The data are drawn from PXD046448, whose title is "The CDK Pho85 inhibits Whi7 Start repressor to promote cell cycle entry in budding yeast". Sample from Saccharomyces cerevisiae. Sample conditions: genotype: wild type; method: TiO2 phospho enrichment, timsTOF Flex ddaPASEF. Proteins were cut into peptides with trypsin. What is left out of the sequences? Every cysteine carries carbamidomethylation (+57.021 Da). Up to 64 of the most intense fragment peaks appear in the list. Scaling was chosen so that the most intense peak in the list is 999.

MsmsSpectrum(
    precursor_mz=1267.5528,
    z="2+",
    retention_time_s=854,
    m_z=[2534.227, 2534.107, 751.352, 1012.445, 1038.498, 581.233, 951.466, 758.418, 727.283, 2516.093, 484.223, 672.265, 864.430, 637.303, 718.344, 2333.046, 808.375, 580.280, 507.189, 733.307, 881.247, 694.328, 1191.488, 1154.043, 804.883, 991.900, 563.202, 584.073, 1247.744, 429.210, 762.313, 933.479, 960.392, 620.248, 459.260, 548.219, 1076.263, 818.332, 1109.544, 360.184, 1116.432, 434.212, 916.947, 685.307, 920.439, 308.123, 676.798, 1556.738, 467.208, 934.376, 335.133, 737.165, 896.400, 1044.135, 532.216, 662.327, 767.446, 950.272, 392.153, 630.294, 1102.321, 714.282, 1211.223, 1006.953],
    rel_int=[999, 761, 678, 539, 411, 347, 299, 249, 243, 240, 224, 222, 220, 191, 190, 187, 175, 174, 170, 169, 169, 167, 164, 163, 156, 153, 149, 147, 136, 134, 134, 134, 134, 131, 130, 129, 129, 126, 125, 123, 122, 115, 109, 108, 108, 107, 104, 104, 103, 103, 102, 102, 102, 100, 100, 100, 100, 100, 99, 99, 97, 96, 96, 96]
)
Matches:
- GSFGYSYGGGSGGGFSASSLGGGFGGGSR, fairly confident
Precursor mass error: +0.6 ppm | Explained intensity: 33% | Protein: Keratin, type I cytoskeletal 9 (KRT9, P35527) | Taxon: Homo sapiens | Precursor neutral mass: 2533.091 Da | Termini: one end was not made by the enzyme | Order not fixed by the main ion series: G1-Y7, G8-G14, F15-S16, F24-R29
What each peak is: precursor 2534.107; y9 751.352; y12 1038.498; b6-H2O 581.233; y11 951.466; y10 864.430; y7 637.303; y6 580.280; y8 694.328; b14 1191.488; b7 762.313; y13 1109.544; b13-H2O 1116.432; int. GYS 308.123; int. YGGG 335.133